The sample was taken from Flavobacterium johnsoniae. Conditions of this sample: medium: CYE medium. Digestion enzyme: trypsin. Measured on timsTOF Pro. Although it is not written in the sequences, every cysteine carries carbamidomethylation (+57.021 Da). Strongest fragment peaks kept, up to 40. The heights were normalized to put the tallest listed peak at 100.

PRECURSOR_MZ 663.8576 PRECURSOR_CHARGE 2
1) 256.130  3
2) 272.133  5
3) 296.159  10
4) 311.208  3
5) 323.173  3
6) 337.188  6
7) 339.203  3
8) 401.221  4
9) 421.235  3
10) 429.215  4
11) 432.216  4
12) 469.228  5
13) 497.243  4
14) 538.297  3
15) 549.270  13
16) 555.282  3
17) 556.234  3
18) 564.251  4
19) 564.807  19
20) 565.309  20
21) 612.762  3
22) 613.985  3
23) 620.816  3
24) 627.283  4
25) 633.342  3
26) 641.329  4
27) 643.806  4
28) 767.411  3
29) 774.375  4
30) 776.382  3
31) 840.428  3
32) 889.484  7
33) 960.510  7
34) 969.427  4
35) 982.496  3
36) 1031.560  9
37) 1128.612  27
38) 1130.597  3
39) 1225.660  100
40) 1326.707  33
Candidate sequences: {"TPPAAVQLMEAAK": "confident, 99%"}
Mods: none
Chemical formula: C58H99N15O18S
Theoretical neutral mass: 1325.7013 Da
Share of listed intensity explained: 73%
Cleavages seen: 6 of 12
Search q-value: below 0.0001
Measured neutral mass: 1325.701 Da
Fragment annotation: b3 = 296.159, y6-NH3++ = 323.173, PPAA internal = 337.188, PAAV internal = 339.203, y5 = 549.270, y11++ = 564.807, y11++ isotope = 565.309, y8 = 889.484, y9 = 960.510, y10 = 1031.560, y11 = 1128.612, y12 = 1225.660, precursor = 1326.707